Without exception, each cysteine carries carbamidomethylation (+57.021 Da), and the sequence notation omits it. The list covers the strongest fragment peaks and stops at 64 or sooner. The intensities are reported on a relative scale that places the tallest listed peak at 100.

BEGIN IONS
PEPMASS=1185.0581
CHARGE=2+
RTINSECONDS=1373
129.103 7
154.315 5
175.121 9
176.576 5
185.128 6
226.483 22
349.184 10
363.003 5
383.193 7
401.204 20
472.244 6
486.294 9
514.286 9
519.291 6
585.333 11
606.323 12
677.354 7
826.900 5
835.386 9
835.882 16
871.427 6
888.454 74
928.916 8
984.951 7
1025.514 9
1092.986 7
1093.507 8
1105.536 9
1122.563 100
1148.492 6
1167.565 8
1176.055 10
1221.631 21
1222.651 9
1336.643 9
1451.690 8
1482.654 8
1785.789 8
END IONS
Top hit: ALTDLADSMDDVPHPNASAVSSR [high, 99%]
Chemical formula: C97H157N29O38S; Mass error: +2.2 ppm; Explained intensity: 79%; Protein's organism: Saccharomyces cerevisiae; Order not fixed by the main ion series: A1-L2, T3-D4, S8-M9, P15-N16, A19-V20
Matched peaks: 175.121 (y(1)) | 185.128 (b(2)) | 349.184 (y(3)) | 383.193 (b(4)-H2O) | 401.204 (b(4)) | 486.294 (a(5)) | 514.286 (b(5)) | 519.291 (y(5)) | 585.333 (b(6)) | 606.323 (y(6)) | 677.354 (y(7)) | 835.386 (y(16)++) | 835.882 (y(16)++ isotope) | 871.427 (y(9)-NH3) | 888.454 (y(9)) | 984.951 (y(19)++) | 1025.514 (y(10)) | 1092.986 (y(21)++) | 1105.536 (y(11)-NH3) | 1122.563 (y(11)) | 1148.492 (b(11)) | 1176.055 (prec-H2O++) | 1221.631 (y(12)) | 1336.643 (y(13)) | 1451.690 (y(14))

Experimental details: Sample: Saccharomyces cerevisiae. Experimental condition: strain: W303 background; material: cell extract immunoprecipitate; time: mid S-phase; extract: IgG immunoprecipitation, gel lane cut into 40 slices. Enzyme used for proteolysis: trypsin. Instrument for these spectra: Orbitrap Exploris 480.